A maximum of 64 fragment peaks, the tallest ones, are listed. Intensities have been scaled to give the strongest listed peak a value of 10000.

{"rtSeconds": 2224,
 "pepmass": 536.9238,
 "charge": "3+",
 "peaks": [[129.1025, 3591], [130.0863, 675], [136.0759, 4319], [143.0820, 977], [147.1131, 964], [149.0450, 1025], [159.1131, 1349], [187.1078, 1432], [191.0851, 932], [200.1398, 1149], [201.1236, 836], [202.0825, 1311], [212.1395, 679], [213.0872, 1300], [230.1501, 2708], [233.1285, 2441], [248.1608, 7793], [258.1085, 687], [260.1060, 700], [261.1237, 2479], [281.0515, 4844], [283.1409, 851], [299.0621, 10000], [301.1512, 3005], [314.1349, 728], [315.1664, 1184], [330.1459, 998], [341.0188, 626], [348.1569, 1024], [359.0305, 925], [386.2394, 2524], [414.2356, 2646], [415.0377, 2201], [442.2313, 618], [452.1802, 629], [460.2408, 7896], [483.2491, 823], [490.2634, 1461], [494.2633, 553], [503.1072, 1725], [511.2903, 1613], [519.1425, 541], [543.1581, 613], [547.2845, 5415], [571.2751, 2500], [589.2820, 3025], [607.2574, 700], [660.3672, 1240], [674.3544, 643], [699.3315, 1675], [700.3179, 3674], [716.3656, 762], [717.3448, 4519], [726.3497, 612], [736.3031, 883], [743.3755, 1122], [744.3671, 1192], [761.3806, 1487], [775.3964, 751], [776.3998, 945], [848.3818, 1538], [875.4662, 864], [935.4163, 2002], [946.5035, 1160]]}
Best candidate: VSNLPYSMQEPDTK
Confidence in the match: 99%
PTMs: none; Calculated monoisotopic mass: 1607.7501 Da; Error: -0.3 ppm; Protein match: Spliceosome associated factor 3, U4/U6 recycling protein (SART3, Q15020); Location: 708-721; Taxon: Homo sapiens; Precursor neutral mass: 1607.750 Da
Annotation:
460.2408  y4
248.1608  y2
717.3448  y6
136.0759  Y immonium
700.3179  y6-NH3
129.1025  y1-H2O
589.2820  y5
301.1512  b3
230.1501  y2-H2O
414.2356  b4
386.2394  a4
571.2751  y5-H2O
261.1237  internal-PY
233.1285  internal-PY-CO
935.4163  y8
699.3315  y6-H2O
511.2903  b5
848.3818  y7
761.3806  b7
187.1078  b2
159.1131  a2
202.0825  internal-SN
213.0872  internal-PD
315.1664  internal-SNL
743.3755  b7-H2O
348.1569  internal-PYS
330.1459  internal-PYS-H2O
147.1131  y1
736.3031  internal-PYSMQE
283.1409  b3-H2O
314.1349  internal-PDT
260.1060  internal-MQ
607.2574  internal-PYSMQ
258.1085  internal-QE
130.0863  y1-NH3
674.3544  b6
442.2313  y4-H2O
494.2633  b5-NH3

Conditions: The sample under study is from Homo sapiens. Fragmentation was carried out by HCD.